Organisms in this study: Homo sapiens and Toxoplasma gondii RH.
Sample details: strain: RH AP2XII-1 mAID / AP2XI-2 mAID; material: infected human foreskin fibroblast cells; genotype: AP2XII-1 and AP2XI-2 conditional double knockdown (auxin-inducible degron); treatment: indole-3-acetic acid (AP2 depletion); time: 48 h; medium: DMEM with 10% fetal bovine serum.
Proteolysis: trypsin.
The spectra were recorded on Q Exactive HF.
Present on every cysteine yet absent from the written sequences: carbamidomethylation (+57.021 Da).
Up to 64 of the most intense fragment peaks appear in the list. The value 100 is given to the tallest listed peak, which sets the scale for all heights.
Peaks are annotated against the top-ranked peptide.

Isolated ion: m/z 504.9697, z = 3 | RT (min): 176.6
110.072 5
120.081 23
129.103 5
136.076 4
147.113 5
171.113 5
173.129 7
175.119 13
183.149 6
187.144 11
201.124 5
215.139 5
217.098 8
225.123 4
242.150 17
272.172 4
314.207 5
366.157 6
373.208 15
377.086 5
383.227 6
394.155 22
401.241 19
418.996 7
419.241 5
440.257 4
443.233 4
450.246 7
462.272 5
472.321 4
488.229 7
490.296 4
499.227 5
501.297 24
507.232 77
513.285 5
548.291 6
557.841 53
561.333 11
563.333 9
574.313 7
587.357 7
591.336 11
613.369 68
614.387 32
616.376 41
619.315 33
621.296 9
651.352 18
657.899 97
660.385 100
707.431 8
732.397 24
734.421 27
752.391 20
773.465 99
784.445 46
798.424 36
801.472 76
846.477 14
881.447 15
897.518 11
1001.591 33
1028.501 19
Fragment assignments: 136.08 is imm. Y; 171.11 is a2; 175.12 is y1; 272.17 is y2; 314.21 is SLI internal; 401.24 is y6++; 501.30 is y8++; 557.84 is y9++; 574.31 is y4-NH3; 591.34 is y4; 614.39 is y10++; 657.90 is y11++; 784.45 is y6-NH3; 801.47 is y6; 1001.59 is y8
Sequence: TPSLISLPLYRPR
Confidence in the match: 99%
Mods: none
Chemical formula: C70H117N19O18
Error: +3.2 ppm
Share of listed intensity explained: 33%
Bond coverage: 8 of 12
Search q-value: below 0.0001
Source protein: Uncharacterized protein (BN1205_010920, V4Z739)
Residues whose order the peaks leave open: T1-P2, S6-L7, P8-L9, Y10-R11